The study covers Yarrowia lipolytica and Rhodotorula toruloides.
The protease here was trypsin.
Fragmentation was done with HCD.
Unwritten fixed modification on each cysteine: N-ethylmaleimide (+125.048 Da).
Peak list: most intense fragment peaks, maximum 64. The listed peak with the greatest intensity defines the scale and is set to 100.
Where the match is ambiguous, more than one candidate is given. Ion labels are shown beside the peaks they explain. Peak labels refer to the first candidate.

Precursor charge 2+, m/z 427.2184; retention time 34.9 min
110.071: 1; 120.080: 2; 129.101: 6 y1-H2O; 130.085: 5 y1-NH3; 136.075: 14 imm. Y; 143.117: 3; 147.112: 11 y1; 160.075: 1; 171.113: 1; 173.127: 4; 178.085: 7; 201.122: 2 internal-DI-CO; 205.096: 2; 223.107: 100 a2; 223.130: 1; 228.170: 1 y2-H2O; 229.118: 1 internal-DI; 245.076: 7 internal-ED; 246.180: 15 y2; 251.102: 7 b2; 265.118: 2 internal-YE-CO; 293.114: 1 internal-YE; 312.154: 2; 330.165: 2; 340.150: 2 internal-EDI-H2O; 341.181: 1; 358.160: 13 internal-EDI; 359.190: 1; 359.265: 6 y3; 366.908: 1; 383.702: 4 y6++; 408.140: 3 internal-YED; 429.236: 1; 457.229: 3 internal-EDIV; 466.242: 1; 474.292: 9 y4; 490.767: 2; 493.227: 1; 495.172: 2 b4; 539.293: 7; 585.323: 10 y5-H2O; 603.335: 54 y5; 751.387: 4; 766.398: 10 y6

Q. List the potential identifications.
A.
  SYEDIVK (0.99)

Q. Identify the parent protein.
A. Phospho-2-dehydro-3-deoxyheptonate aldolase (Rt10032_c16g5661, A0A511KQ46, Rhodotorula toruloides), residues 228 to 234 (shared; other genes: 2).

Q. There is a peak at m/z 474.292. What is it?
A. m/z 474.292 is due to y4, that is, the last 4 residues (DIVK), charge 1+.

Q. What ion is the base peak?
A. m/z 223.107 is due to a2, that is, the first 2 residues (SY), charge 1+, minus CO.